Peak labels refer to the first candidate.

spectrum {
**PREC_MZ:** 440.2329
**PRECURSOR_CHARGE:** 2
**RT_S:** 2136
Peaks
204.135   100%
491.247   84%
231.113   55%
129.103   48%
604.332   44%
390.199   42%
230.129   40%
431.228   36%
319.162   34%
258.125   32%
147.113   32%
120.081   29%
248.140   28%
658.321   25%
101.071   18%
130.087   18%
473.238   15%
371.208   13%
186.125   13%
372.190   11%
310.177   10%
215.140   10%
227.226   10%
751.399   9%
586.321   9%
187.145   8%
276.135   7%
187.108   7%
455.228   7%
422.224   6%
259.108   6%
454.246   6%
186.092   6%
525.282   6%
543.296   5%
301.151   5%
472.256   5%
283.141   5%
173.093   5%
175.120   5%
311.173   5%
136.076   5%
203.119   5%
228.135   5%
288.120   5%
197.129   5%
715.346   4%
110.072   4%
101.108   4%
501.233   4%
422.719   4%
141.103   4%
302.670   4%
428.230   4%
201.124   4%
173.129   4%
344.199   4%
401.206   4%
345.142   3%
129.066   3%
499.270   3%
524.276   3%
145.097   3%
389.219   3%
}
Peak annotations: 101.071 [a1+]; 101.108 [K immonium]; 120.081 [F immonium]; 129.103 [y1-H2O+]; 130.087 [y1-NH3+]; 145.097 [TA-CO internal]; 147.113 [y1+]; 173.093 [TA internal]; 186.125 [y2-H2O+]; 187.108 [y2-NH3+]; 187.145 [LT-CO internal]; 197.129 [LT-H2O internal]; 204.135 [y2+]; 215.140 [LT internal]; 248.140 [a2+]; 258.125 [b2-H2O+]; 259.108 [b2-NH3+]; 276.135 [b2+]; 288.120 [TAD internal]; 301.151 [y3-H2O+]; 302.670 [y6++]; 319.162 [y3+]; 345.142 [TADG internal]; 371.208 [b3-H2O+]; 372.190 [b3-NH3+]; 389.219 [b3+]; 390.199 [y4+]; 401.206 [LTAD internal]; 431.228 [prec-H2O++]; 472.256 [b4-H2O+]; 473.238 [b4-NH3+]; 491.247 [y5+]; 543.296 [b5-H2O+]; 586.321 [y6-H2O+]; 604.332 [y6+]; 658.321 [b6-H2O+]; 715.346 [b7-H2O+]; 751.399 [y7+]
Proposed peptides: {"QFLTADGK": "99%"}
Calculated monoisotopic mass: 878.4498 Da
Matched intensity: 77%
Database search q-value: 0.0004
Taxon: Danio rerio
Neutral mass: 878.451 Da

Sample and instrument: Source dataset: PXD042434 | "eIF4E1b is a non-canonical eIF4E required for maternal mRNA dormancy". The sample under study is from Danio rerio. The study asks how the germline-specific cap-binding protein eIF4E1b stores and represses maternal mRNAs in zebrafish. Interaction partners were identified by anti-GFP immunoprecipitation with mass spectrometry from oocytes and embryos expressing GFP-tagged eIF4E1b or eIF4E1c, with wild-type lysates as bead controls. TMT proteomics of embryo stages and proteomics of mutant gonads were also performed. The protein sample was treated with trypsin for digestion. Fragmentation method: HCD.